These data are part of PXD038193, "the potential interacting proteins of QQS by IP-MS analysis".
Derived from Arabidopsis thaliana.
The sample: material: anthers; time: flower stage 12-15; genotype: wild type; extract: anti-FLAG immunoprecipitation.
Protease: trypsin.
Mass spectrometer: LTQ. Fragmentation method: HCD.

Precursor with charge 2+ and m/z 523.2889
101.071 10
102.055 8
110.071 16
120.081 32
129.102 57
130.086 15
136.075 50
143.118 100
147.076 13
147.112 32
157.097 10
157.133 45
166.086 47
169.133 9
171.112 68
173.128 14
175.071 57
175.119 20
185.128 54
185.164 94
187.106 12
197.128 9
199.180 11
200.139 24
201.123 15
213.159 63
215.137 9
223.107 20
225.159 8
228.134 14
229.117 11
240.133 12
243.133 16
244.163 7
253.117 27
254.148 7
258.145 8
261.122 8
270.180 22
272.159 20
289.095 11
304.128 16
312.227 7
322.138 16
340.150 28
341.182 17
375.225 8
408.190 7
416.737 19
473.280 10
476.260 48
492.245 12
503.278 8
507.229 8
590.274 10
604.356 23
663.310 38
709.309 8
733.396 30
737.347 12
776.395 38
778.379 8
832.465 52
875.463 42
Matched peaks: 147.112 is y1 +K, 375.225 is y3 +VE, 503.278 is y4 +Q, 663.310 is y5 +C(cam), 776.395 is y6 +L, 875.463 is y7 +V, 171.112 is b2 +AV, 270.180 is b3 +V, 129.102 is y1-H2O, 130.086 is y1-NH3, 258.145 is y2-H2O, 143.118 is a2, 312.227 is internal VVL, 101.071 is immonium Q, 102.055 is immonium E
Best match: AVVLC(cam)QVEK (99%)
Bonds covered: 6 of 8; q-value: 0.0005; Order not fixed by the main ion series: A1-V2, V7-E8